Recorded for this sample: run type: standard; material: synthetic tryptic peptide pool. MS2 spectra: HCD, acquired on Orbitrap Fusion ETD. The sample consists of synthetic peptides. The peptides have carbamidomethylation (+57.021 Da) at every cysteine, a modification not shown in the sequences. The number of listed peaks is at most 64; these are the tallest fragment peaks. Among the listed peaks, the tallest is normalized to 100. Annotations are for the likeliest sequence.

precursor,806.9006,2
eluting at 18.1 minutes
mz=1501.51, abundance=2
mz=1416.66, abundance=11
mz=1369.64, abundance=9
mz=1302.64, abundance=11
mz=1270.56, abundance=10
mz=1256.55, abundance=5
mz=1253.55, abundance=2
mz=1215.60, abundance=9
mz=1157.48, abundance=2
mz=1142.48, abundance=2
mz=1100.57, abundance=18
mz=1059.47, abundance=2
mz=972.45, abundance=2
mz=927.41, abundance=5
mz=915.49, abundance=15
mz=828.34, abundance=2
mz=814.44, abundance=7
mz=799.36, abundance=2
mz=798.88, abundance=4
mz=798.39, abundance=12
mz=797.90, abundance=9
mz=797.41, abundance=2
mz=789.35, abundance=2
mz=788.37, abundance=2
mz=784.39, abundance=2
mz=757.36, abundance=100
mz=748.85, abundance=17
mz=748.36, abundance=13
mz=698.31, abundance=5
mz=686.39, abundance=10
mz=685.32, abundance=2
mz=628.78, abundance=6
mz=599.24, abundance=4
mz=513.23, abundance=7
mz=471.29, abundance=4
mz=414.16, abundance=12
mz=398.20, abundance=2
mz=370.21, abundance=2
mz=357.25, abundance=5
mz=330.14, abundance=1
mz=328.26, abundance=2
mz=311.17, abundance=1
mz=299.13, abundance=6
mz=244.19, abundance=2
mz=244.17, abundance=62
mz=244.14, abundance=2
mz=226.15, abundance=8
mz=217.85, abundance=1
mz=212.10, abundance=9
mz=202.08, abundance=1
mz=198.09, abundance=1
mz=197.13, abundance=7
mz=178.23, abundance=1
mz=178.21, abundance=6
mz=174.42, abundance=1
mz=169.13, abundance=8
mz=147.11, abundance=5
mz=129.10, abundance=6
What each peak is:
129.10,y1-H2O
147.11,y1
169.13,a2
197.13,b2
202.08,internal NS
212.10,internal PN
226.15,y2-H2O
244.17,y2
299.13,internal PNS
311.17,b3
330.14,internal SQN
357.25,y3
370.21,a4
398.20,b4
414.16,internal PNSD
471.29,y4
513.23,b5
599.24,internal PNSDGQ
686.39,y6
698.31,b7
748.36,y14-H2O^2+
748.85,y14-NH3^2+
757.36,y14^2+
797.41,y7-NH3
797.90,precursor-H2O^2+
798.39,precursor-NH3^2+
799.36,b8
814.44,y7
915.49,y8
927.41,b9
1100.57,y10
1215.60,y11
1256.55,b12
1302.64,y12
1369.64,b13
1416.66,y13
Suggested sequence: VPNSDGQTQSQNLPK (confidence 99%)
Molecular formula: C66H109N21O26 | Calculated monoisotopic mass: 1611.7853 Da | Matched intensity: 88% | Cleavages seen: 12 of 14 | Order not shown by the fragments: G6-Q7, S10-Q11